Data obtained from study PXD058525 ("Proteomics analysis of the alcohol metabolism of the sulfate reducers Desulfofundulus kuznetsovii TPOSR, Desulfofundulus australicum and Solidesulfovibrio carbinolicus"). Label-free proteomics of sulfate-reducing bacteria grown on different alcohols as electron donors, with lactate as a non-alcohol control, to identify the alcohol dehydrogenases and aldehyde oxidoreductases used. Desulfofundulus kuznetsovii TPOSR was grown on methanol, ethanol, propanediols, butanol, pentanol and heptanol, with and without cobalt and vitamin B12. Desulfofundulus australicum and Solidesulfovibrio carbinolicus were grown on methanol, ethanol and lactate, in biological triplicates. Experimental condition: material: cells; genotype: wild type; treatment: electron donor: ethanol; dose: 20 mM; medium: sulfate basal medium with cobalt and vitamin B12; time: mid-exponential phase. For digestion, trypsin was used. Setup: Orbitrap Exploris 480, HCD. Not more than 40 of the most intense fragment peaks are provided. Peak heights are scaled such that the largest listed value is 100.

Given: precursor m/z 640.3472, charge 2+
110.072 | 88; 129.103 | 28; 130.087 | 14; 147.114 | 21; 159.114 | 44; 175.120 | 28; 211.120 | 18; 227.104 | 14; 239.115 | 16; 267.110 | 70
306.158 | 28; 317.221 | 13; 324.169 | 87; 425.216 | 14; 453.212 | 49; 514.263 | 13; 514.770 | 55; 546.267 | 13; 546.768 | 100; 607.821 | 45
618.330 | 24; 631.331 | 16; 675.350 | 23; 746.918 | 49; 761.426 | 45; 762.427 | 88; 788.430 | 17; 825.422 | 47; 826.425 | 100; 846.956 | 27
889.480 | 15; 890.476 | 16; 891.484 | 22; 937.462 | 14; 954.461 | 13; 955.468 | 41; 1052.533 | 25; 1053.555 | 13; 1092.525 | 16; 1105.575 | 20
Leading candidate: ARYTLAGATAER (fairly high)
PTMs: none | Formula: C54H90N18O18 | Calculated mass: 1278.6680 Da | Precursor error: +9.2 ppm | Explained intensity: 13% | Cleavages seen: 5 of 11 | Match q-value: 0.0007 | Source protein: Peptidase M16 (C3Y92_01585, A0A4P6HFW0) | Location: 683-694 | Precursor neutral mass: 1278.680 Da
Annotation: {"y(1)": 175.120, "b(2)-NH3": 211.120, "precursor-H2O 2+": 631.331, "y(7)": 675.350, "y(8)": 788.430, "y(9)": 889.480, "y(9) iso1": 890.476, "y(10)": 1052.533, "b(11)": 1105.575}
Probably mixed in: SVHEPM(+15.99)YTGLK [z=2] - y(1) 147.114, y(3) 317.221, b(3) 324.169, b(4) 453.212, y(7) 825.422, y(8) 954.461